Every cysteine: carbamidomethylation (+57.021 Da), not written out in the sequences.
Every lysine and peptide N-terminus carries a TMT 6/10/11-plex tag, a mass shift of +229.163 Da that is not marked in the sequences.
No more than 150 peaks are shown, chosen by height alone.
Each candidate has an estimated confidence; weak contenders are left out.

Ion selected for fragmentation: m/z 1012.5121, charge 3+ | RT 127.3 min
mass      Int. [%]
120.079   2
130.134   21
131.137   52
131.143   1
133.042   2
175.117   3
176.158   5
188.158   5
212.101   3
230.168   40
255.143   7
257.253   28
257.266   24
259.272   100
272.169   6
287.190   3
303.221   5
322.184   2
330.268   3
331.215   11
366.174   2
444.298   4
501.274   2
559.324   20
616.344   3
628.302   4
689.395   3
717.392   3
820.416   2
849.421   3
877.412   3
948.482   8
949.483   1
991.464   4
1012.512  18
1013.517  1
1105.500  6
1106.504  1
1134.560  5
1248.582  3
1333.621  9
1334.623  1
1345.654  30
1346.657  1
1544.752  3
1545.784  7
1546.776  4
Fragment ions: 175.117 = y1 +R, 272.169 = y2 +P, 501.274 = y4 +TQ, 948.482 = y9, 1134.560 = y10 +W, 1345.654 = y12 +PN, 331.215 = b1 +T, 444.298 = b2 +I, 559.324 = b3 +D, 616.344 = b4 +G, 717.392 = b5 +T, 991.464 = b7 +CN, 1105.500 = b8 +N, 1333.621 = b10 +LD, 255.143 = y2-NH3, 303.221 = a1, 689.395 = a5, 1012.512 = p+++, 120.079 = imm(F), 133.042 = imm(C(cam)), 230.168 = intact tag, 130.134 = reporter ion, 131.137 = reporter ion, 131.143 = reporter ion, 949.483 = y9 iso1, 1106.504 = b8 iso1, 1334.623 = b10 iso1, 1346.657 = y12 iso1
Best hit: TIDGTCNNLDKPNWGAAFTTQPR
Match confidence: 99%
Also possible: n/a
Modifications: only the fixed ones | Monoisotopic mass: 3034.5336 Da | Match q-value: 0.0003

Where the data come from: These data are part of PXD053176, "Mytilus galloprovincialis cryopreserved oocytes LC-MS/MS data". Sample source (organism): Mytilus galloprovincialis. Sample details: material: oocytes; multiplexed conditions: seawater control, DMSO 1.5 M, ethylene glycol 1.5 M, each cryoprotectant with flash freezing or monitored slow freezing; fraction: 7. The peptides come from proteins digested with trypsin. Mass spectrometer: LTQ Orbitrap Elite.